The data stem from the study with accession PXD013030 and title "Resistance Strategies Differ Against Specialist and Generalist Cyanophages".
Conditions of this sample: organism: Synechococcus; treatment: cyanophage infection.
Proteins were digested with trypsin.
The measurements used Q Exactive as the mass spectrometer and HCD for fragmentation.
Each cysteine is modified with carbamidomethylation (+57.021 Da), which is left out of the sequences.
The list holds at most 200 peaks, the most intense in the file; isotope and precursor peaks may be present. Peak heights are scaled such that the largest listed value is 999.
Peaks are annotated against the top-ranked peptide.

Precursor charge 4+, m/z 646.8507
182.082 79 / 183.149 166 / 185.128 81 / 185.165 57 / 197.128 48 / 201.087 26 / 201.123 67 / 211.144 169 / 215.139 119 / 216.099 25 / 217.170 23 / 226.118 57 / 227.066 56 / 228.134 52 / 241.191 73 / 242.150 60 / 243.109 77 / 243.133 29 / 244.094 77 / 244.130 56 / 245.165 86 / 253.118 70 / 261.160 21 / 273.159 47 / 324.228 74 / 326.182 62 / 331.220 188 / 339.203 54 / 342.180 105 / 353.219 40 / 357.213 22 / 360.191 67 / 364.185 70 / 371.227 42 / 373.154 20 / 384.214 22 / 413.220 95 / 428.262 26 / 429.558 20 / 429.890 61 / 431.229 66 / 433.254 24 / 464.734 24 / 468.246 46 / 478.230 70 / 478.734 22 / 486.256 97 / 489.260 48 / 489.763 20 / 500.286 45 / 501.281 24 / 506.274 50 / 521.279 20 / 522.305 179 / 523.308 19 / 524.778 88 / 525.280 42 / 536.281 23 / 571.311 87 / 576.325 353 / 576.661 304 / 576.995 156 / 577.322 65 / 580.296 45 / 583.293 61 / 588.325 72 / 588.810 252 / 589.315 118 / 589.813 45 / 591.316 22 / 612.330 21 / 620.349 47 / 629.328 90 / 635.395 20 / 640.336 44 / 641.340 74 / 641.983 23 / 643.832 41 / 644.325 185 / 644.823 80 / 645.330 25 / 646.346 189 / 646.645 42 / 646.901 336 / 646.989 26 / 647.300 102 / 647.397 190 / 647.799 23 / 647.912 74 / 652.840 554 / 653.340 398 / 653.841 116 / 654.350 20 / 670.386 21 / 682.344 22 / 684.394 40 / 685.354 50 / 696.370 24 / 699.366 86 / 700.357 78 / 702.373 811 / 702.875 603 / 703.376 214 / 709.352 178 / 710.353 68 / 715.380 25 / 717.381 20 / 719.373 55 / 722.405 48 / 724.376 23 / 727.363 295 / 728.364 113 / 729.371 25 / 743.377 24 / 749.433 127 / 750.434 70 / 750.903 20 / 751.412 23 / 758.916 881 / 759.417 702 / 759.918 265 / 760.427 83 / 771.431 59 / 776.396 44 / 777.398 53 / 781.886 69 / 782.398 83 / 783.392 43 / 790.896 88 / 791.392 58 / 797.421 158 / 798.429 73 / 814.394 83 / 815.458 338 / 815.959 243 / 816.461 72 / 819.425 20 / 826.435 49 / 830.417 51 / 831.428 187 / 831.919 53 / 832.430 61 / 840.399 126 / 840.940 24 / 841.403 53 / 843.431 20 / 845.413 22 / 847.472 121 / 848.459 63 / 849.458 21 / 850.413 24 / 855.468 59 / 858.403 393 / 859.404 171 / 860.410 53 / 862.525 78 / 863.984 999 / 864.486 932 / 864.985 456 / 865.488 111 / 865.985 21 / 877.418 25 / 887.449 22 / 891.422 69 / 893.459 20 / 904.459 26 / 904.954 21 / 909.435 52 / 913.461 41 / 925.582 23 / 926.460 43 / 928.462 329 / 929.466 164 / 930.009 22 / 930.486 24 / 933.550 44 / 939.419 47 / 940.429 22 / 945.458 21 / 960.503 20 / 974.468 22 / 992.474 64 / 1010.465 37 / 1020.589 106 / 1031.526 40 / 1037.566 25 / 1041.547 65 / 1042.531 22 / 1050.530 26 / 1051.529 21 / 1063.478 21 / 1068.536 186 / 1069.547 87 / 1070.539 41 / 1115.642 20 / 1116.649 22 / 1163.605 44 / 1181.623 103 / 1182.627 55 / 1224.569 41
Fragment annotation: 331.220 is y2 | 489.260 is y8++ | 524.778 is y9++ | 588.810 is y10++ | 652.840 is y11++ | 702.373 is y12++ | 758.916 is y13++ | 506.274 is y13+++ | 815.458 is y14++ | 863.984 is y15++ | 576.325 is y15+++ | 244.130 is b2 | 357.213 is b3 | 486.256 is b4 | 640.336 is b6 | 727.363 is b7 | 364.185 is b7++ | 858.403 is b8 | 478.230 is b9++ | 1068.536 is b10 | 1181.623 is b11 | 591.316 is b11++ | 1031.526 is y9-NH3 | 580.296 is y10-NH3++ | 643.832 is y11-H2O++ | 644.325 is y11-NH3++ | 855.468 is y15-NH3++ | 1041.547 is y19-NH3++ | 226.118 is b2-H2O | 339.203 is b3-H2O | 468.246 is b4-H2O | 709.352 is b7-H2O | 840.399 is b8-H2O | 1050.530 is b10-H2O | 1163.605 is b11-H2O | 696.370 is b13-NH3++ | 699.366 is a7 | 183.149 is int. PL-CO | 185.128 is int. IA | 201.087 is int. AE | 211.144 is int. PL | 215.139 is int. LE-CO | 228.134 is int. VQ | 243.133 is int. LE | 261.160 is int. FI | 324.228 is int. PLL | 353.219 is int. KLE-H2O | 371.227 is int. KLE | 373.154 is int. PGSM | 583.293 is int. PGSMPL | 478.734 is b9++ isotope | 489.763 is y8++ isotope | 525.280 is y9++ isotope | 576.661 is y15+++ isotope | 576.995 is y15+++ 2nd isotope | 589.315 is y10++ isotope | 589.813 is y10++ 2nd isotope | 644.823 is y11-NH3++ isotope | 645.330 is y11-NH3++ 2nd isotope | 653.340 is y11++ isotope | 653.841 is y11++ 2nd isotope | 702.875 is y12++ isotope | 703.376 is y12++ 2nd isotope | 710.353 is b7-H2O isotope | 728.364 is b7 isotope | 729.371 is b7 2nd isotope | 759.417 is y13++ isotope | 759.918 is y13++ 2nd isotope | 815.959 is y14++ isotope | 816.461 is y14++ 2nd isotope | 841.403 is b8-H2O isotope | 859.404 is b8 isotope | 860.410 is b8 2nd isotope | 864.486 is y15++ isotope | 864.985 is y15++ 2nd isotope | 865.488 is y15++ 3rd isotope | 1051.529 is b10-H2O isotope | 1069.547 is b10 isotope | 1182.627 is b11 isotope
Match: DKLEPGSMPLLVQQAFIAAEDRR
Estimated confidence: high
PTMs: none
Molecular formula: C113H186N32O35S
Explained intensity: 66%
Cleavages seen: 14 of 22
Order not fixed by the main ion series: D1-K2, P5-G6, F16-D21